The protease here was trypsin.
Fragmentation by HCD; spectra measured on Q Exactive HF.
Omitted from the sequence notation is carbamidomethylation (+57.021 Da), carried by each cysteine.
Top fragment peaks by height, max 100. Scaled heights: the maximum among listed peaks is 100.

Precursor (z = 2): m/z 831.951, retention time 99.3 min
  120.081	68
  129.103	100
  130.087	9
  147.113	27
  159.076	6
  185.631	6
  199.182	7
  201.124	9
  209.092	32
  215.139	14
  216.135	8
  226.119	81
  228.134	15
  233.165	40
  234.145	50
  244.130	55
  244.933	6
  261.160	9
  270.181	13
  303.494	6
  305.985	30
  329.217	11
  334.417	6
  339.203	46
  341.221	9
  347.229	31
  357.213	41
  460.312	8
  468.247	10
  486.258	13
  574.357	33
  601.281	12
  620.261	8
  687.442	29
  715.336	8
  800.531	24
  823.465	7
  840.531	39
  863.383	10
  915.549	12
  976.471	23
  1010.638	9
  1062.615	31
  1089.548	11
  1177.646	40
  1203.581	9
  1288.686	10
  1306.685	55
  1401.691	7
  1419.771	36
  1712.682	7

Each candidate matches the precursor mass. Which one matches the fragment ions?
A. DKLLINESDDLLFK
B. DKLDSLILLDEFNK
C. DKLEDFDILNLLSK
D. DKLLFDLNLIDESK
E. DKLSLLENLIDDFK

C, DKLEDFDILNLLSK.

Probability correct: 99%
Peak assignments: y1 (147.113), y2 (234.145), y3 (347.229), y4 (460.312), y5 (574.357), y6 (687.442), y7 (800.531), y8 (915.549), y9 (1062.615), y10 (1177.646), y11 (1306.685), y12 (1419.771), b2 (244.130), b3 (357.213), b4 (486.258), b5 (601.281), b7 (863.383), b8 (976.471), b9 (1089.548), b10 (1203.581), y1-18 (129.103), y1-17 (130.087), y11-18 (1288.686), b2-18 (226.119), b3-18 (339.203), b4-18 (468.247), a2 (216.135), a3 (329.217), internal LS (201.124), internal LN (228.134), internal ILN (341.221), immonium F (120.081)